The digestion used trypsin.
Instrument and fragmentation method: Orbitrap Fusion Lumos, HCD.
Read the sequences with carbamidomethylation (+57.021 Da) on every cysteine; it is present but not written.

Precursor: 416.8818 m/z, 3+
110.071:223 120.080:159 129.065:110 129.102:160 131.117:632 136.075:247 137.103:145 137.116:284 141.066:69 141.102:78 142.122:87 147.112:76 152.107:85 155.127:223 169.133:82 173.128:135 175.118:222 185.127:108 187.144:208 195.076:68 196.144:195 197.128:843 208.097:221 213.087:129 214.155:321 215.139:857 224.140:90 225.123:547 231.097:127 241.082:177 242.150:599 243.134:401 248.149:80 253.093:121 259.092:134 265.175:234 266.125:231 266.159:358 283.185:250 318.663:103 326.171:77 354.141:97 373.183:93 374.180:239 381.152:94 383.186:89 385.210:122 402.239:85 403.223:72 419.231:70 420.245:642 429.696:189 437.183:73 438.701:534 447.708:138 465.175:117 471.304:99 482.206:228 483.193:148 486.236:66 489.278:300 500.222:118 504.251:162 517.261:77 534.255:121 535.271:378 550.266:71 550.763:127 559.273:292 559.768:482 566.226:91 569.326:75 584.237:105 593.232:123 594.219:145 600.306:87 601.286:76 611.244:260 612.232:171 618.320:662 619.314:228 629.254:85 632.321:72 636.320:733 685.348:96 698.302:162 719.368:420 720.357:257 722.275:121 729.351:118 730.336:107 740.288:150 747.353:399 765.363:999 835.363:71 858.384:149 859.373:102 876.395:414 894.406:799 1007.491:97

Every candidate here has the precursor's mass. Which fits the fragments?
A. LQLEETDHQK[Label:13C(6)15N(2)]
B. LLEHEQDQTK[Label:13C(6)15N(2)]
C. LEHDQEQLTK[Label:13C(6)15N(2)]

Which one? A, LQLEETDHQK[Label:13C(6)15N(2)].

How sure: very high, 99%
Fragment annotation:
765.36: y(6)
215.14: int LE-CO
894.41: y(7)
636.32: y(5)
618.32: y(5)-H2O
420.25: y(3)
242.15: b(2)
225.12: b(2)-NH3
438.70: y(7)-H2O(2+)
559.77: y(9)-NH3(2+)
876.40: y(7)-H2O
243.13: int LE
747.35: y(6)-H2O
535.27: y(4)
266.16: y(2)-NH3
214.16: a(2)
559.27: y(9)-H2O(2+)
137.12: y(1)-H2O
283.19: y(2)
374.18: y(6)-H2O(2+)
265.18: y(2)-H2O
266.13: int HQ
155.13: y(1)
110.07: imm(H)
241.08: int EE-H2O
504.25: y(8)(2+)
447.71: y(7)(2+)
259.09: int EE
213.09: int ET-H2O
231.10: int ET
253.09: int DH
318.66: y(5)(2+)
354.14: int TDH
1007.49: y(8)
381.15: int DHQ
224.14: b(2)-H2O
383.19: y(6)(2+)
517.26: y(4)-H2O
403.22: y(3)-NH3